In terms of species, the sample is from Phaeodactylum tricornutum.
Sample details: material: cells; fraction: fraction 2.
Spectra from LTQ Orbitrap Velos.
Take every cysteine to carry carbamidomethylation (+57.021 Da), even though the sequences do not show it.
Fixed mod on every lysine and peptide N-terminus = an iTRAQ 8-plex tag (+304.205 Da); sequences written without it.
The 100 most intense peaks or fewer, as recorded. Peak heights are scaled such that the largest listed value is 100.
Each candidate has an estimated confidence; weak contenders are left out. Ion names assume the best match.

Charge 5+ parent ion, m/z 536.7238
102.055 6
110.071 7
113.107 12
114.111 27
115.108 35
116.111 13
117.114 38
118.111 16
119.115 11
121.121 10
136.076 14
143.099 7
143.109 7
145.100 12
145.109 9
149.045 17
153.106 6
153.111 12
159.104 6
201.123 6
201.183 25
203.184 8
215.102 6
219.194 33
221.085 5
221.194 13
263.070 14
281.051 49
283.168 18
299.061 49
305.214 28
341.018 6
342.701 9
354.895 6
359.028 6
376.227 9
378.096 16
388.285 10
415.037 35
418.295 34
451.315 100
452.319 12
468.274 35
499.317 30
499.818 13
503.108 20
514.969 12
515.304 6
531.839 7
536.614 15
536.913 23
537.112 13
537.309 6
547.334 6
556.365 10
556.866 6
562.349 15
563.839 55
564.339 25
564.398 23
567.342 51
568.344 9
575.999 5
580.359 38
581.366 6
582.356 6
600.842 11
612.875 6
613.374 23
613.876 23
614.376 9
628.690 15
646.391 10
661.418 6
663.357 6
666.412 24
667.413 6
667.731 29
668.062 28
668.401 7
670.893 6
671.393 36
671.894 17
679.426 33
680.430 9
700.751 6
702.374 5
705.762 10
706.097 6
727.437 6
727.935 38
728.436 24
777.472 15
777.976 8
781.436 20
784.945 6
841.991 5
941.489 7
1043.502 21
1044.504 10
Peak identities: 451.315 [y1+ +K]; 580.359 [y2+ +E]; 679.426 [y3+ +V]; 556.365 [y4++ +K]; 671.393 [y6++ +DD]; 727.935 [y7++ +L]; 777.472 [y8++ +V]; 841.991 [y9++ +E]; 705.762 [y10+++ +K]; 418.295 [b1+ +L]; 499.317 [b3++ +M[Oxidation]K]; 563.839 [b4++ +E]; 613.374 [b5++ +V]; 727.437 [b7++ +LD]; 784.945 [b8++ +D]; 667.731 [b9+++ +K]; 700.751 [b10+++ +V]; 562.349 [y2-H2O+]; 661.418 [y3-H2O+]; 663.357 [int. DDK]; 102.055 [Imm-E]; 305.214 [whole tag]; 113.107 [tag reporter]; 114.111 [tag reporter]; 115.108 [tag reporter]; 116.111 [tag reporter]; 117.114 [tag reporter]; 118.111 [tag reporter]; 119.115 [tag reporter]; 121.121 [tag reporter]; 452.319 [y1+ iso1]; 499.818 [b3++ iso1]; 556.866 [y4++ iso1]; 564.339 [b4++ iso1]; 581.366 [y2+ iso1]; 613.876 [b5++ iso1]; 614.376 [b5++ iso2]; 668.062 [b9+++ iso1]; 668.401 [b9+++ iso2]; 671.894 [y6++ iso1]; 680.430 [y3+ iso1]; 706.097 [y10+++ iso1]; 728.436 [y7++ iso1]; 777.976 [y8++ iso1]
Leading candidate: LM[Oxidation]KEVLDDKVEK (confidence 99%)
Calculated mass: 2678.5963 Da | Error: -5.1 ppm | Precursor neutral mass: 2678.583 Da | Order taken from the database: none